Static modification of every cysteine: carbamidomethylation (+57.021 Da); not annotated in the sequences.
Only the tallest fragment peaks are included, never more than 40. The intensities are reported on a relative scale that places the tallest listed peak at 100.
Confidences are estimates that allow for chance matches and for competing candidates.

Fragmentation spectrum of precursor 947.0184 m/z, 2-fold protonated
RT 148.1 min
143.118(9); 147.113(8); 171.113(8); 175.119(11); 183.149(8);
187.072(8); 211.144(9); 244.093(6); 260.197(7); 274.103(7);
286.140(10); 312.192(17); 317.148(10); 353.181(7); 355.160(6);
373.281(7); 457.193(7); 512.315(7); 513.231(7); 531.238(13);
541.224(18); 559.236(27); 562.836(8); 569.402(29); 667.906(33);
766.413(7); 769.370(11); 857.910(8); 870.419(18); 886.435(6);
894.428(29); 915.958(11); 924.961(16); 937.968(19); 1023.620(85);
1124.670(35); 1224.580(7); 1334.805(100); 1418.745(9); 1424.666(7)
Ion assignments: 143.118 a2, 147.113 y1, 171.113 b2, 183.149 int(PI-CO), 187.072 int(GE), 211.144 int(PI), 260.197 y2, 274.103 int(SGE), 286.140 b3, 312.192 int(PIT), 355.160 b4-H2O, 373.281 y3, 512.315 y9^2, 531.238 a6, 541.224 b6-H2O, 559.236 b6, 562.836 y10^2, 569.402 y5, 667.906 y12^2, 769.370 b8, 870.419 b9, 1023.620 y9, 1124.670 y10, 1334.805 y12
What it could be:
* GLDSGEPITPQTQPVLLK (firm)
PTMs: none
Theoretical neutral mass: 1892.0255 Da
Explained intensity: 74%
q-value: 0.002
Observed mass: 1892.022 Da
Specificity: one end was not made by the enzyme
Residues whose order the peaks leave open: G1-L2, S4-E6, P7-I8, P10-Q13, P14-V15

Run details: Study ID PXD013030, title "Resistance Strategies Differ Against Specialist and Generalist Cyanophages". Experimental condition: organism: Synechococcus; treatment: cyanophage infection. Digestion enzyme: trypsin. Acquisition: HCD on Q Exactive.